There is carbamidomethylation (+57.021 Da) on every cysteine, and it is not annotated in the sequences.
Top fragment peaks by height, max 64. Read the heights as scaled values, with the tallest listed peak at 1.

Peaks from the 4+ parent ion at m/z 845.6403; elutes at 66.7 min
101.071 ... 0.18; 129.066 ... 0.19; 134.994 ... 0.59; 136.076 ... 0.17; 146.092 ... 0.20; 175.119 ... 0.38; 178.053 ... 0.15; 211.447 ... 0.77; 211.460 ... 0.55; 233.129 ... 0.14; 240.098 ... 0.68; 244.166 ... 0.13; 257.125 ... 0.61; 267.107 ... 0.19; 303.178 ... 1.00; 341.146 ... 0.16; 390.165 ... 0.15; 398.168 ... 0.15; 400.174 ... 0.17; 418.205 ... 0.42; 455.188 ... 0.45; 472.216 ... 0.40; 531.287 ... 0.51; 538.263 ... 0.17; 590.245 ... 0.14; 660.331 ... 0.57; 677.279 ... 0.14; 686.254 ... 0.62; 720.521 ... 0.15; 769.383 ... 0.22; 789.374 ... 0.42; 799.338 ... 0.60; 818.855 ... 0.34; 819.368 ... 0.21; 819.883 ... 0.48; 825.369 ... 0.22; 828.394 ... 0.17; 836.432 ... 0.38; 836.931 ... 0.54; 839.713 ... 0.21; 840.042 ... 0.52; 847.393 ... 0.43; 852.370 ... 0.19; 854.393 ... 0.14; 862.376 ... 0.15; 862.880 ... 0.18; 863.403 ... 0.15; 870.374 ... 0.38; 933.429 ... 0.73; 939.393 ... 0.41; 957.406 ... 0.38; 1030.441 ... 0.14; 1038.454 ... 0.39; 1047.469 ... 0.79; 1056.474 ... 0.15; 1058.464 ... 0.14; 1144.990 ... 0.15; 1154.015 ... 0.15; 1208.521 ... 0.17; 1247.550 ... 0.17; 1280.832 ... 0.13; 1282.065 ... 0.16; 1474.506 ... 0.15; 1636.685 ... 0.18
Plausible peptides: {"CALKEHSMSNIASVKSPYEAENSGEELDQR": "90%"}
Molecular formula: C139H223N41O53S2 | Calculated mass: 3378.5456 Da | Cleavages seen: 11 of 29 | Organism: Homo sapiens | Observed mass: 3378.532 Da
Assignments:
* 303.178 = y2
* 1047.469 = y9
* 933.429 = y8
* 660.331 = y5
* 531.287 = y4
* 418.205 = y3
* 789.374 = y6
* 175.119 = y1
* 818.855 = y14++
* 862.880 = y15++ 13C
* 101.071 = imm. Q
* 136.076 = imm. Y
* 1247.550 = y11
* 862.376 = y15++
* 390.165 = internal PYE
* 1030.441 = y9-NH3
* 590.245 = internal PYEAE

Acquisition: The sample was prepared from Homo sapiens. Experimental condition: strain: U2OS; material: cells; method: Q Exactive HF. Precursor fragmentation: HCD.